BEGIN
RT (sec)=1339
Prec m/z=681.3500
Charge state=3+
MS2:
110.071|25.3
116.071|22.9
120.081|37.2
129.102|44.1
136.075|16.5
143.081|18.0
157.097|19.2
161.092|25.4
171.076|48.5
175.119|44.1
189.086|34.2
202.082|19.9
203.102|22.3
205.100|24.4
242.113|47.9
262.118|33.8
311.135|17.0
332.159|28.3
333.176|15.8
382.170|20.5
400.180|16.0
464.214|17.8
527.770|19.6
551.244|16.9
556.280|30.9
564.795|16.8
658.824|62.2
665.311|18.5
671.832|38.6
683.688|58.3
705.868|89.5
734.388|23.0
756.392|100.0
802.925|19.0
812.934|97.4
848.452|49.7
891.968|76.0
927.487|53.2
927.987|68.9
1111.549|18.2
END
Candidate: STASAITPSVSRTSFTSVSR (prob. 90%)
Formula: C85H144N26O32
Monoisotopic mass: 2041.0440 Da
Mass error: -7.7 ppm
Matched intensity: 54%
Organism: Homo sapiens
Residues whose order the peaks leave open: S1-T2, P8-S19
Fragment ions:
  120.081 immonium F
  161.092 a2
  171.076 b2-H2O
  175.119 y1
  189.086 b2
  242.113 b3-H2O
  400.180 b5-H2O
  705.868 y13(2+)
  756.392 y14(2+)
  812.934 y15(2+)
  848.452 y16(2+)
  891.968 y17(2+)
  927.487 y18(2+)
  927.987 y18(2+) isotope

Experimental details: Material from Homo sapiens was analysed. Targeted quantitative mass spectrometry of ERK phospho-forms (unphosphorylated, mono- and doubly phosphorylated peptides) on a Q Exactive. Ion dissociation was performed by HCD.